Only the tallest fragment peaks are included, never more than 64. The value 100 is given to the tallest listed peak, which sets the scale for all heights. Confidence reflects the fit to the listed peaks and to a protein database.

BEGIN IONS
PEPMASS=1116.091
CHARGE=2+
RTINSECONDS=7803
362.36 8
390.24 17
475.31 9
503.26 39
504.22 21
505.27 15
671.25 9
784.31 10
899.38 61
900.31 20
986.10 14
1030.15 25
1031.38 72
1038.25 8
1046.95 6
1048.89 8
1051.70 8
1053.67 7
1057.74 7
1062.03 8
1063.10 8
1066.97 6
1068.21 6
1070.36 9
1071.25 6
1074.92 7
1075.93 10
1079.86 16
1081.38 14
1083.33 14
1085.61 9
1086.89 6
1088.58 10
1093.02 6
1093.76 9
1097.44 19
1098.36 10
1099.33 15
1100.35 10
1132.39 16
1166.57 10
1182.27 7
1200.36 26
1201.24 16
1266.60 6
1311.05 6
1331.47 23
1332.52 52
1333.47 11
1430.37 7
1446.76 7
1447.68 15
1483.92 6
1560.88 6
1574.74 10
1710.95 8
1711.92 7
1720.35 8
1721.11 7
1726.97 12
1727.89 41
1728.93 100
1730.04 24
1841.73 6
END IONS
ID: (tmt)-C(cam)IPALDSLTPAN(deam)EDQK(tmt)
Confidence: fairly high
Other possibilities: (tmt)-C(cam)IPALDSLTPANEDQ(deam)K(tmt) (very low)
Chemical formula: C90[13C]8H161N21[15N]2O33S | Theoretical neutral mass: 2230.1557 Da | Matched intensity: 59% | Taxon: Homo sapiens | Order taken from the database: P3-A4, S7-L8, P10-D14, Q15-K16
Peak assignments for the first candidate: 390.24 b1 | 475.31 a2 | 503.26 b2 | 671.25 b4 | 784.31 b5 | 899.38 b6 | 900.31 b6 isotope | 1031.38 y7 | 1081.38 b8-H2O | 1099.33 b8 | 1100.35 b8 isotope | 1132.39 y8 | 1200.36 b9 | 1201.24 b9 isotope | 1332.52 y10 | 1333.47 y10 isotope | 1447.68 y11 | 1560.88 y12 | 1727.89 b14 | 1728.93 y14 | 1730.04 y14 isotope | 1841.73 y15

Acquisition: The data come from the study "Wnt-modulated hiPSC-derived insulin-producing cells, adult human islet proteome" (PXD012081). The sample was obtained from Homo sapiens. Sample details: run type: fraction series; material: hiPSC-derived pancreatic endocrine cells and adult pancreatic islets (mixed in TMT pool); extract: basic pH reversed-phase peptide fraction. The proteins underwent trypsin digestion. Measured on Orbitrap Fusion (CID). Fragment tolerance: 0.5 m/z.